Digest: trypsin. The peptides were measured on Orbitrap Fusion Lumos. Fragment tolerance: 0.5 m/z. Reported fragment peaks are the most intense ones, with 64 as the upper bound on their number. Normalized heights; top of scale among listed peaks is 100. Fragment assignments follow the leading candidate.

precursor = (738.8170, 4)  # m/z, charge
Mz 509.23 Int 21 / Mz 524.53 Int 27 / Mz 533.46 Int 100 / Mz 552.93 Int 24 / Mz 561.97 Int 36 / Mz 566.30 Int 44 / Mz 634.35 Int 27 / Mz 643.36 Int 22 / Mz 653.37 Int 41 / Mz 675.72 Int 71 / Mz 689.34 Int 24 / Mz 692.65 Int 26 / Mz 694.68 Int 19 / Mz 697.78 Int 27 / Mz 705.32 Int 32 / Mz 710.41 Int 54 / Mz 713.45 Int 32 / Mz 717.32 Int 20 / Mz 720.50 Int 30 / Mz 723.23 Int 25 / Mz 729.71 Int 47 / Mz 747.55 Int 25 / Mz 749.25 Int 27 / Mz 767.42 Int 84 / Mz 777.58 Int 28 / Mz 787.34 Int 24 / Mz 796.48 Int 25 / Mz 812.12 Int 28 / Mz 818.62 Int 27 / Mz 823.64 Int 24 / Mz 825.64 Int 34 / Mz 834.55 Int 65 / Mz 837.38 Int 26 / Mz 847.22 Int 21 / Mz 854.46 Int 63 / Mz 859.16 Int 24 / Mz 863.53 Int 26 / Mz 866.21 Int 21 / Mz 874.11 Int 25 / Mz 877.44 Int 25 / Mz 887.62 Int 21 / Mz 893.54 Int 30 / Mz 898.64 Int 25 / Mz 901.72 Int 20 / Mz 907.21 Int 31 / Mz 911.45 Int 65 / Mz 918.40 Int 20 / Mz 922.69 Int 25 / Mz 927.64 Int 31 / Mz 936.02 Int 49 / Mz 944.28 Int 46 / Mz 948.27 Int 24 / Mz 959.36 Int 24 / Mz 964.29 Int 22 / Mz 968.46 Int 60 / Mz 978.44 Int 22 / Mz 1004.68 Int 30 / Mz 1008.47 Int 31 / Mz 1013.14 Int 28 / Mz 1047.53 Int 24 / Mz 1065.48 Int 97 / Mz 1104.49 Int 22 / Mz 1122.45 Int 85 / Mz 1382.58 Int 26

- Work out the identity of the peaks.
  y5+ (509.23) | y6+ (566.30) | y7+ (653.37) | y8+ (710.41) | y9+ (767.42) | y10+ (854.46) | y11+ (911.45) | y12+ (968.46) | y15++ (643.36) | b9+ (877.44) | b10+ (1008.47) | b14+ (1382.58) | b17++ (777.58) | b18++ (834.55) | y10-NH3+ (837.38) | b11++ or y13++ (533.46) | b12++ or y14++ (561.97) | b15++ or y17-NH3++ (720.50) | b20++ or y22++ (944.28) | y13-H2O+ or b11-H2O+ (1047.53) | y13+ or b11+ (1065.48) | b12-H2O+ or y14-H2O+ (1104.49) | y14+ or b12+ (1122.45)

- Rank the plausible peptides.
  SGNFGGSRNMGGPYGGGNYGPGGSGGSGGYGGR
Match confidence: 99%
Close rivals: nothing close

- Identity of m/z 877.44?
  That's b9+ at m/z 877.44, in other words the first 9 residues (SGNFGGSRN), charge 1+.

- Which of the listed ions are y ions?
  y5, y6, y7, y8, y9, y10, y11, y12 and y15.

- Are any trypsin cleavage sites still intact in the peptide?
  It contains 1, located after R8.